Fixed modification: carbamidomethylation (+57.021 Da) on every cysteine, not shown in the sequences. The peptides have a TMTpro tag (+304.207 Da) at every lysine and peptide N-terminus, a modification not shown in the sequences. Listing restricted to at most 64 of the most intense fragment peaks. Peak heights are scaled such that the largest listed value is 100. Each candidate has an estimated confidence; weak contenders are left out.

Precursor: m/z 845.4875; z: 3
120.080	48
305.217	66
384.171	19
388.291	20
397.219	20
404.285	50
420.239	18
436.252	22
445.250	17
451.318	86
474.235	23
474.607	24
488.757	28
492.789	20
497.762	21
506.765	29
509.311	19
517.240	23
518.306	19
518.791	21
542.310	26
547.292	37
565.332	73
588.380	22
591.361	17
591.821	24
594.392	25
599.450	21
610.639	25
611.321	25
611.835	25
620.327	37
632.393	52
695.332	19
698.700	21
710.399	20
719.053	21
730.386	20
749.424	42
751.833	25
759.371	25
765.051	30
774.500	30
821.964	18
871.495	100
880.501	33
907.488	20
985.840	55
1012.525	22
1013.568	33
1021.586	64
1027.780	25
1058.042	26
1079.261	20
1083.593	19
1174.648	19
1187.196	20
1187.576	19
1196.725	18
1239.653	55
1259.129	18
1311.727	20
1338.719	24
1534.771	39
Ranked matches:
1. YLEGTGSVAGVVLLPEGHK | 90%
Formula: C103[13C]14H190N24[15N]4O33
Monoisotopic mass: 2533.4401 Da
Precursor error: +0.2 ppm
Cleavages seen: 8 of 18
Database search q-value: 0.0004
Protein match: Epiplakin (EPPK1, P58107)
Residues: 280-298
Taxon: Homo sapiens
Neutral mass: 2533.441 Da
Residues whose order the peaks leave open: Y1-E3, G4-S7, V8-G10, V12-L13, P15-G17
Peak annotations: 871.495 -> y5 | 451.318 -> y1 | 1239.653 -> b10 | 749.424 -> b4-H2O | 1338.719 -> b11 | 436.252 -> y5^2+ | 1012.525 -> b7 | 588.380 -> y2 | 710.399 -> b3 | 492.789 -> y6^2+ | 907.488 -> b6-H2O | 1196.725 -> y8

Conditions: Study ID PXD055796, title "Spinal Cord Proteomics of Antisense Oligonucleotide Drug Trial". The biological material was derived from Homo sapiens. Recorded for this sample: run type: fraction series; material: spinal cord tissue; extract: high-pH reversed-phase peptide fraction; fraction: 05. The protease here was trypsin. MS2 spectra: HCD, acquired on Orbitrap Astral.